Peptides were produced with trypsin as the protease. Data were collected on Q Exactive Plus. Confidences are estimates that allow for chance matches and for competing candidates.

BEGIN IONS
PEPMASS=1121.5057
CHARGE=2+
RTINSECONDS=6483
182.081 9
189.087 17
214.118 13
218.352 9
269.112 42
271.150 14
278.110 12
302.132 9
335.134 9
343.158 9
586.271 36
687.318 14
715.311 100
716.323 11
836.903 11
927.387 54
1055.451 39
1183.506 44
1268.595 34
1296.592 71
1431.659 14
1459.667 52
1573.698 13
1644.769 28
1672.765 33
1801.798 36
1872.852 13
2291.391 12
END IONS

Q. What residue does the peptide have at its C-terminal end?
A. It is tyrosine (Y).

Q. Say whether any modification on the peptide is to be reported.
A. No reportable modification.

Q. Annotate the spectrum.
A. 182.081: y1 | 189.087: internal-TS | 214.118: internal-NV | 269.112: y2 | 271.150: b2 | 278.110: internal-YN | 302.132: internal-EAT | 343.158: internal-NVE | 586.271: b4 | 687.318: a5 | 715.311: b5 | 927.387: b7 | 1055.451: b8 | 1183.506: b9 | 1268.595: a10 | 1296.592: b10 | 1431.659: a11 | 1459.667: b11 | 1573.698: b12 | 1644.769: a13 | 1672.765: b13 | 1801.798: b14 | 1872.852: b15

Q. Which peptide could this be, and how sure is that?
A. NRWEEPDQQLYNVEATSY
Match confidence: 99%

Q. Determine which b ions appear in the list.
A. b2, b4, b5, b7, b8, b9, b10, b11, b12, b13, b14 and b15.

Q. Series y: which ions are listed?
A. y1 and y2.